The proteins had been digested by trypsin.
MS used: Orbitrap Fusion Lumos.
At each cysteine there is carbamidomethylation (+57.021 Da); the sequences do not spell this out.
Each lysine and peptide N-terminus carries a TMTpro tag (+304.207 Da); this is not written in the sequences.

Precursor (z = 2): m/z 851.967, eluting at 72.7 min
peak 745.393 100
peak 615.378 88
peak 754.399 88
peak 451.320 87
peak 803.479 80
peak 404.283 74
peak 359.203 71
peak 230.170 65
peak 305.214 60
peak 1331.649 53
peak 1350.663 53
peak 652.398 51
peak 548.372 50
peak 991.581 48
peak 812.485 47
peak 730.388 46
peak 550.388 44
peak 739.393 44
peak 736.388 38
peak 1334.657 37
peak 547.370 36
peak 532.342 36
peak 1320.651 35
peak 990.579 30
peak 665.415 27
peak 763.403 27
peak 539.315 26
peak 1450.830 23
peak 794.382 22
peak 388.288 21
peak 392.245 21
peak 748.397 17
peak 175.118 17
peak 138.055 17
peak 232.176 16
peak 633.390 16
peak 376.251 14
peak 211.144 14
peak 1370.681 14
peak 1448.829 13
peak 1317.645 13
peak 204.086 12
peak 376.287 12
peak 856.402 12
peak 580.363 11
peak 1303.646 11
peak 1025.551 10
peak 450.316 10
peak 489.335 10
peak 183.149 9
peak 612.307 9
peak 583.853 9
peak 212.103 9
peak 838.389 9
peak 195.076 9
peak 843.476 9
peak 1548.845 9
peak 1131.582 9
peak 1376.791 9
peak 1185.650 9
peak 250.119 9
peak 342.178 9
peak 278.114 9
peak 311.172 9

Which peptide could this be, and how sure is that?
#1 VQT[Phospho]PEVDVK (99%)

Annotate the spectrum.
- 451.320: y1
- 550.388: y2
- 665.415: y3
- 990.579: y6
- 404.283: b1
- 532.342: b2
- 615.378: b3-H3PO4
- 376.287: a1
- 305.214: cleaved tag

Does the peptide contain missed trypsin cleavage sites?
Missed sites: 0.

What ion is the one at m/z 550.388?
m/z 550.388 is identified as y2, representing the last 2 residues (VK), charge 1+.

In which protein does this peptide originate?
AHNAK nucleoprotein (Ahnak, E9Q616), residues 3092 to 3100.